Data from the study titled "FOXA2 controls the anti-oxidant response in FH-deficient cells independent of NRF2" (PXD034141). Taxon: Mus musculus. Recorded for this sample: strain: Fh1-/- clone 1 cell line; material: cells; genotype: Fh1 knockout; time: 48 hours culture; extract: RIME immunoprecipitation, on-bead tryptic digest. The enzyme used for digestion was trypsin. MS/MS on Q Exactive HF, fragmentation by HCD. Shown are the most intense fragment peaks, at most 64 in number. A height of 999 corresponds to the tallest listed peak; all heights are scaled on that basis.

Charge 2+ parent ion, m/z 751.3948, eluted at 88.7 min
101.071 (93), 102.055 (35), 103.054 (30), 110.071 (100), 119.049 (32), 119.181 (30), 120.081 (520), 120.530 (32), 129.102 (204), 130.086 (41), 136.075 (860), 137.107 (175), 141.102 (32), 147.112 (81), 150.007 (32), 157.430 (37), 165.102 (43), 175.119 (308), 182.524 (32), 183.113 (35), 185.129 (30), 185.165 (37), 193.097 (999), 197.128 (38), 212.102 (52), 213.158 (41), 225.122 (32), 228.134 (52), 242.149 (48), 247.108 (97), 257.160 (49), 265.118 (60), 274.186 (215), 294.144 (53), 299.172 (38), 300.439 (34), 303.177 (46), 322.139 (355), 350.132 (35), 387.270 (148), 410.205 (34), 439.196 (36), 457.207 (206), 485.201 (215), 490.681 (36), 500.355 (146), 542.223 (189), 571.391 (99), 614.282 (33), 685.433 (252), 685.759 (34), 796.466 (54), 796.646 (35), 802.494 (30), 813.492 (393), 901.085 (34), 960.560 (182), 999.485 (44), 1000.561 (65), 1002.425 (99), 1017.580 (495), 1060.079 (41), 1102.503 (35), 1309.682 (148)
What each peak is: none
Shortlist: unknown